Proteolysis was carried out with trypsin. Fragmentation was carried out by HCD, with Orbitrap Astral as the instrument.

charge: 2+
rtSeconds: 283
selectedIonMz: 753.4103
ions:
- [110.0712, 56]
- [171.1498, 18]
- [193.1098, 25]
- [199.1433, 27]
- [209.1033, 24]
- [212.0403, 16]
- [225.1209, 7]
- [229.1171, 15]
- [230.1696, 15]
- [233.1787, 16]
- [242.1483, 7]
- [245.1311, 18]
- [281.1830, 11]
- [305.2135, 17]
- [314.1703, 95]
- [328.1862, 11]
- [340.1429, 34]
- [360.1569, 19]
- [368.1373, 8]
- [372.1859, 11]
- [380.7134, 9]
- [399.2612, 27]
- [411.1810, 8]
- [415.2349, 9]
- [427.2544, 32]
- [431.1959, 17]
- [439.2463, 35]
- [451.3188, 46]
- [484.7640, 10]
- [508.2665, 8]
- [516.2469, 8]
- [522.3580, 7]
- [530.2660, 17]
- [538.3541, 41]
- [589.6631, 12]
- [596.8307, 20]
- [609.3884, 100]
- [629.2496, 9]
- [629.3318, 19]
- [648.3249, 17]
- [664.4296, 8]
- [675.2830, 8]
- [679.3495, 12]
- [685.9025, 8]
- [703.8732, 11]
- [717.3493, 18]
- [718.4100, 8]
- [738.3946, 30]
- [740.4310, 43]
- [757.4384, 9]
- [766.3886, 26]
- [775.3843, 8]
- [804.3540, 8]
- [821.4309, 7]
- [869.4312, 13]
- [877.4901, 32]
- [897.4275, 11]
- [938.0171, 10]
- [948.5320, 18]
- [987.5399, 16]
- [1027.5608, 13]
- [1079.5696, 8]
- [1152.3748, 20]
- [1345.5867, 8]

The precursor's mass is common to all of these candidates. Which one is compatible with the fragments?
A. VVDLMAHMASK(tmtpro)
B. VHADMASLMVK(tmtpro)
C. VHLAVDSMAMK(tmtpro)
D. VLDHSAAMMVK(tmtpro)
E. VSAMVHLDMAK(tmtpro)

A (VVDLMAHMASK(tmtpro)). b and y ions that find a matching peak: 16 for A, 2 for B, 2 for C, 3 for D and 4 for E.

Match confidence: high
Fragment ions: y1 451.3188, y2 538.3541, y3 609.3884, y4 740.4310, y5 877.4901, y5++ 439.2463, y6 948.5320, y7 1079.5696, y8++ 596.8307, y10++ 703.8732, b2 199.1433, b3 314.1703, b4 427.2544, b6 629.3318, b7 766.3886, b8 897.4275, a2 171.1498, a4 399.2612, a7 738.3946, a8 869.4312, internal AH 209.1033, internal DL 229.1171, internal LM 245.1311, internal VDL 328.1862, internal MAH 340.1429, internal DLM 360.1569, internal AHMA 411.1810, internal DLMA 431.1959, immonium H 110.0712, intact tag 305.2135